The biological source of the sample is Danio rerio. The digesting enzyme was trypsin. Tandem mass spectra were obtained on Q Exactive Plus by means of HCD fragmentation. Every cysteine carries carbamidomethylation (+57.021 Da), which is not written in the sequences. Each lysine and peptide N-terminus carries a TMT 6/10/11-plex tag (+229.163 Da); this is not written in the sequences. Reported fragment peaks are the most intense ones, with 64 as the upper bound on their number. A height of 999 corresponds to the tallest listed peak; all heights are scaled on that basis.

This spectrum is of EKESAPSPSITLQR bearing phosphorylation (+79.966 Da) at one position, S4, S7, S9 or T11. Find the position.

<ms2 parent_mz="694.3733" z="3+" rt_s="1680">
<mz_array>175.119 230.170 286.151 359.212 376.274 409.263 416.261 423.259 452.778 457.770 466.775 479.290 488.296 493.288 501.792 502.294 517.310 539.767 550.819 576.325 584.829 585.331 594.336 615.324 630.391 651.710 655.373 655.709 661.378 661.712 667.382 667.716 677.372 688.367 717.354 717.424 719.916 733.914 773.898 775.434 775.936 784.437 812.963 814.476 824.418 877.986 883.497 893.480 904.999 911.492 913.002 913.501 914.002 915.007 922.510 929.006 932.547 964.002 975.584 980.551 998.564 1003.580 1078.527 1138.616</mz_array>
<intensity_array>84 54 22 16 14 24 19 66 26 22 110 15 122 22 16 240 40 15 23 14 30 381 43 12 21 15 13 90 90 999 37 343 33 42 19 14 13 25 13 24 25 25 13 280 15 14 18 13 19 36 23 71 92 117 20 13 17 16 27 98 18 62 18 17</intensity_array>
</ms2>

There is a fit between y6 at 717.424 and y7 at 814.476 and S7, and none between y6 at 717.424 and y7 at 814.476 and S9. The ion evidence from b4(2+) at 466.775, b5(2+) at 502.294 and b5 at 1003.580 matches a modified S7 and not a modification on S4. The assignment to S7 agrees with y4 at 517.310, y5 at 630.391 and y7 at 814.476, while the assignment to T11 does not. The modification resides on S7; written in full, EKESAPS(+79.97)PSITLQR.

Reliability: secure
Identified fragments: 175.12 -> y1, 230.17 -> cleaved tag, 286.15 -> y2-NH3, 359.21 -> b1, 416.26 -> y3, 423.26 -> b3(2+), 457.77 -> b4-H2O(2+), 466.78 -> b4(2+), 493.29 -> b5-H2O(2+), 502.29 -> b5(2+), 517.31 -> y4, 539.77 -> y9(2+), 550.82 -> b6(2+), 585.33 -> b7-H3PO4(2+), 630.39 -> y5, 661.71 -> precursor-H3PO4(3+), 677.37 -> b9-H3PO4(2+), 688.37 -> precursor-H2O(3+), 717.35 -> b9-H2O(2+), 717.42 -> y6, 733.91 -> b10-H3PO4(2+), 773.90 -> b10-H2O(2+), 784.44 -> b11-H3PO4(2+), 812.96 -> y13-H3PO4(2+), 814.48 -> y7, 824.42 -> b11-H2O(2+), 883.50 -> y8-H3PO4, 932.55 -> b4, 975.58 -> a5, 980.55 -> y9-H3PO4, 1003.58 -> b5, 1078.53 -> y9, 1138.62 -> y11-H3PO4